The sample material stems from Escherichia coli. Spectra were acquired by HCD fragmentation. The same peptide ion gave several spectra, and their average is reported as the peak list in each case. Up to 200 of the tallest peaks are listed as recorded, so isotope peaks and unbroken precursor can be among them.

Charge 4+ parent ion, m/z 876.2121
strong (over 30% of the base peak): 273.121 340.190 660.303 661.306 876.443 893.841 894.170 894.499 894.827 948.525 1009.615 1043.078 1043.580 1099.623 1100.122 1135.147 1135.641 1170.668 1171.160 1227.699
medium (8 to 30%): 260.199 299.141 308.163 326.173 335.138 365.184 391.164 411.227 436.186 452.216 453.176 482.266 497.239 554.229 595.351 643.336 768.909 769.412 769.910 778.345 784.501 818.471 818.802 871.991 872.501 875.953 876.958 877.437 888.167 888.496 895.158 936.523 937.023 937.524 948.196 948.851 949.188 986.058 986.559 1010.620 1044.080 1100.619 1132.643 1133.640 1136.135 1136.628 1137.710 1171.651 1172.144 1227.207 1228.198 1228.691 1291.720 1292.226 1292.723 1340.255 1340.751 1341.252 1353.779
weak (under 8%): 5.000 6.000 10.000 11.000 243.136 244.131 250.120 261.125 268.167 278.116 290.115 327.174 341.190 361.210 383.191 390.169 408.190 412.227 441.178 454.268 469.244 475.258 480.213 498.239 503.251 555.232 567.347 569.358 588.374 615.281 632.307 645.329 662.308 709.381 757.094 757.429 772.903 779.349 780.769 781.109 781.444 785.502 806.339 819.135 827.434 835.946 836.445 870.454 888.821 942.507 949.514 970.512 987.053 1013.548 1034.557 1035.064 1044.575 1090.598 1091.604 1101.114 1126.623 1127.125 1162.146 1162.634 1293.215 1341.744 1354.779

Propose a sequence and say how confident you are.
{"Q[Gln->pyro-Glu]ITGNYYPELAALNVENFKTDKPQPVNTLLK": 0.99}

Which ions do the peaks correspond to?
int. EL = 243.14; int. DK = 244.13; int. NY-CO = 250.12; y2 = 260.20; int. YP = 261.13; int. TGN = 273.12; int. NY = 278.12; b3-H2O = 308.16; b3 = 326.17; b3 iso1 = 327.17; int. GNY = 335.14; int. PEL = 340.19; int. DKP = 341.19; b4-H2O = 365.18; b4 = 383.19; int. YPE = 390.17; int. ENF = 391.16; int. PELA = 411.23; int. PVNT = 412.23; int. TGNY = 436.19; int. NYY = 441.18; a5 = 469.24; b5-NH3 = 480.21; int. PELAA = 482.27; b5 = 497.24; b5 iso1 = 498.24; int. YPEL = 503.25; y10^2 = 569.36; y5 = 588.37; int. PELAAL = 595.35; a6 = 632.31; b6 = 660.30; b6 iso1 = 661.31; b6 iso2 = 662.31; y20^3 = 757.09; y20^3 iso1 = 757.43; y21^3 = 780.77; y21^3 iso1 = 781.11; y21^3 iso2 = 781.44; y7 = 784.50; y7 iso1 = 785.50; b7-NH3 = 806.34; y22^3 = 818.47; y22^3 iso1 = 818.80; y22^3 iso2 = 819.14; y15^2 = 871.99; y15^2 iso1 = 872.50; y24^3 = 893.84; y24^3 iso1 = 894.17; y24^3 iso2 = 894.50; y24^3 iso3 = 894.83; y16^2 = 936.52; y16^2 iso1 = 937.02; y16^2 iso2 = 937.52; y25^3 = 948.20; y25^3 iso1 = 948.53; y25^3 iso2 = 948.85; y25^3 iso3 = 949.19; y17^2 = 986.06; y17^2 iso1 = 986.56; y17^2 iso2 = 987.05; y9 = 1009.62; y9 iso1 = 1010.62; y18-NH3^2 = 1034.56; y18-NH3^2 iso1 = 1035.06; y18^2 = 1043.08; y18^2 iso1 = 1043.58; y18^2 iso2 = 1044.08; y18^2 iso3 = 1044.58; y19-H2O^2 = 1090.60; y19^2 = 1099.62; y19^2 iso1 = 1100.12; y19^2 iso2 = 1100.62; y19^2 iso3 = 1101.11; y20-NH3^2 = 1126.62; y20-NH3^2 iso1 = 1127.13; y20^2 = 1135.15; y20^2 iso1 = 1135.64; y20^2 iso2 = 1136.14; y20^2 iso3 = 1136.63; y10 = 1137.71; y21-NH3^2 = 1162.15; y21-NH3^2 iso1 = 1162.63; y21^2 = 1170.67; y21^2 iso1 = 1171.16; y21^2 iso2 = 1171.65; y21^2 iso3 = 1172.14; y22^2 = 1227.21; y22^2 iso1 = 1227.70; y22^2 iso2 = 1228.20; y22^2 iso3 = 1228.69; y23^2 = 1291.72; y23^2 iso1 = 1292.23; y23^2 iso2 = 1292.72; y23^2 iso3 = 1293.22; y24^2 = 1340.26; y24^2 iso1 = 1340.75; y24^2 iso2 = 1341.25; y24^2 iso3 = 1341.74; y12 = 1353.78; y12 iso1 = 1354.78

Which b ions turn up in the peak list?
b3, b4, b5 and b6.

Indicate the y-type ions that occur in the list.
y2, y5, y7, y9, y10, y12, y15, y16, y17, y18, y19, y20, y21, y22, y23, y24 and y25.

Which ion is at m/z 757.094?
m/z 757.094 represents y20^3, namely the last 20 residues (ALNVENFKTDKPQPVNTLLK), charge 3+.